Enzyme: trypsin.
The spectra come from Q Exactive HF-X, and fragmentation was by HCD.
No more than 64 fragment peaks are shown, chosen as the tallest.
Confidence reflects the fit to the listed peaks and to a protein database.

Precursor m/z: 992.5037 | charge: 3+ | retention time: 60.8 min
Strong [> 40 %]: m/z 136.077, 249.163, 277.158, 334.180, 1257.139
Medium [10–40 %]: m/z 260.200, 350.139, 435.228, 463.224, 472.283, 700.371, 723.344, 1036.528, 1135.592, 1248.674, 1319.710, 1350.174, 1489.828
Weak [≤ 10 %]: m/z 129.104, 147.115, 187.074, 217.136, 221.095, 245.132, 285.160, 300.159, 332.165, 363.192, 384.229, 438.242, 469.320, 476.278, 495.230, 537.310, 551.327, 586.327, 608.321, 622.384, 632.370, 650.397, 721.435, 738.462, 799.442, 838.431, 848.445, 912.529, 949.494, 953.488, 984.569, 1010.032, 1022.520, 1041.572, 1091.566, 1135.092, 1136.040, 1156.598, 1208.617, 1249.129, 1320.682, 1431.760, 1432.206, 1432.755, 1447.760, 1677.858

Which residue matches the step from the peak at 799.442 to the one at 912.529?
With a residue mass of 113.084, leucine or isoleucine (L/I) matches the gap of 113.087.

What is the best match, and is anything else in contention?
IYGEPFSYIDITEKYDELVNNPDIK
Chance of being right: 99%
Lower-ranked matches: n/a

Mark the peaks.
129.104 y1-H2O+
136.077 Imm-Y
147.115 y1+
187.074 int GE
217.136 int PF-CO
221.095 int YG
245.132 int PF
249.163 a2+
260.200 y2+
277.158 b2+
332.165 int PFS
334.180 b3+
350.139 int YGE
435.228 a4+
463.224 b4+
472.283 y4+
495.230 int PFSY
586.327 y5+
700.371 y6+
723.344 int PFSYID
799.442 y7+
912.529 y8+
953.488 y16++
1010.032 y17++
1041.572 y9+
1091.566 y18++
1156.598 y10+
1208.617 y20++
1257.139 y21++
1350.174 y23++
1447.760 y12+
1677.858 y14+

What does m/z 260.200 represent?
It is y2+ at m/z 260.200: the last 2 residues (IK), charge 1+.